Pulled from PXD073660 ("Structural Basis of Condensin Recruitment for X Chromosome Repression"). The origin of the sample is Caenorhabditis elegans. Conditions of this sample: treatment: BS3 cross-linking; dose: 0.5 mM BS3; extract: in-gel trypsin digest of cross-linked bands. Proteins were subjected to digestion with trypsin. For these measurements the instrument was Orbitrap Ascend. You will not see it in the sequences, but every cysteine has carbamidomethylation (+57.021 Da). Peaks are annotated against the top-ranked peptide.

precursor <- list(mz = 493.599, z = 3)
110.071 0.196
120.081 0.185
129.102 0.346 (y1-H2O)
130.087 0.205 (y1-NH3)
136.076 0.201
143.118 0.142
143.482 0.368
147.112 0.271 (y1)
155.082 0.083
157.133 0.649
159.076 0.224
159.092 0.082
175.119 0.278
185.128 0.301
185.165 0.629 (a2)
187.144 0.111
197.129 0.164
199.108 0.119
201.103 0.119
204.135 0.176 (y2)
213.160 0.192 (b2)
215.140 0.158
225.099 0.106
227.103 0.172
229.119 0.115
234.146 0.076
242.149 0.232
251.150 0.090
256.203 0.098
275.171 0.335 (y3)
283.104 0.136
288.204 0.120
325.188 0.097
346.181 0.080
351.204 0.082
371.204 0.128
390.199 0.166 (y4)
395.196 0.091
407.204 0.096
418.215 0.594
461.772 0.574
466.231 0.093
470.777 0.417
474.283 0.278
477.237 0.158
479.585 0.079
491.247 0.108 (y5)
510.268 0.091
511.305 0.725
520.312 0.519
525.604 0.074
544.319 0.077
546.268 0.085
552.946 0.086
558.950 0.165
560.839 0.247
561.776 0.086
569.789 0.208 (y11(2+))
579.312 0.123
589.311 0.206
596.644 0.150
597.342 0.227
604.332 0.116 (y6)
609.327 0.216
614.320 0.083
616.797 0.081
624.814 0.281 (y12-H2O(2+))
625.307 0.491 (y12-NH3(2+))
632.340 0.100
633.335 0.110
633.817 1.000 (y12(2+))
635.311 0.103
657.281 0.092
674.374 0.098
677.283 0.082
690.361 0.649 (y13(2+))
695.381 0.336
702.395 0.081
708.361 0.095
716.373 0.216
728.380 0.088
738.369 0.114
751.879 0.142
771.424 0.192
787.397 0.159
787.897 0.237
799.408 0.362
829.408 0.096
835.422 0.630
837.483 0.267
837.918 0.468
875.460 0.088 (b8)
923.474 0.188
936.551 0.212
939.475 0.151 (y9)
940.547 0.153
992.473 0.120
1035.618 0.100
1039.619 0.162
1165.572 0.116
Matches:
1. VLQAQALELTDAGK plus a sodium ion in place of a proton (+21.982 Da), site not determined (good)
Protein: Mitotic chromosome and X-chromosome-associated protein mix-1 (mix-1, Q09591); Residues: 1199-1212; Protein's organism: Caenorhabditis elegans; Precursor neutral mass: 1477.775 Da